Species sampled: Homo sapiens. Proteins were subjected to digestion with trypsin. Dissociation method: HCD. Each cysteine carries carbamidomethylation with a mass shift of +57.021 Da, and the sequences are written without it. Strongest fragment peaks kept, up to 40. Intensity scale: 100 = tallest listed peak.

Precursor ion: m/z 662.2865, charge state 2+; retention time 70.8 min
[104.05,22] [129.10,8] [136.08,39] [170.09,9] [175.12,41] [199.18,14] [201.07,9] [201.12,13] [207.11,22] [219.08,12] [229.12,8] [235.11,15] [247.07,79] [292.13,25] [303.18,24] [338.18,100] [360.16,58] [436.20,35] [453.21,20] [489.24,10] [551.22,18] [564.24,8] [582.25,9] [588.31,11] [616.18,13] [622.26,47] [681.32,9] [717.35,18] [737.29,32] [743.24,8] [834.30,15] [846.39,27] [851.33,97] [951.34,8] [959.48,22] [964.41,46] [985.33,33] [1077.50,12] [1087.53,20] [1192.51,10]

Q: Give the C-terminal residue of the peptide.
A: R (arginine).

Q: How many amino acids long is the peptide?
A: It contains 11 residues.

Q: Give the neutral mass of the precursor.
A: That works out to 1322.558 Da: (m/z − 1.00728) × 2.

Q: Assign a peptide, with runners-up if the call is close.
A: MDLLNDADTCR
Confidence in the match: firm
Alternative assignments: none

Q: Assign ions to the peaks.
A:
immonium M 104.05
y1 175.12
DL-CO internal 201.12
a2 219.08
DL internal 229.12
b2 247.07
b3 360.16
y3 436.20
y4 551.22
y5 622.26
y6 737.29
y7-NH3 834.30
y7 851.33
y8 964.41
y9 1077.50

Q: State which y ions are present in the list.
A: y1, y3, y4, y5, y6, y7, y8 and y9.

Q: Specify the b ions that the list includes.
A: b2 and b3.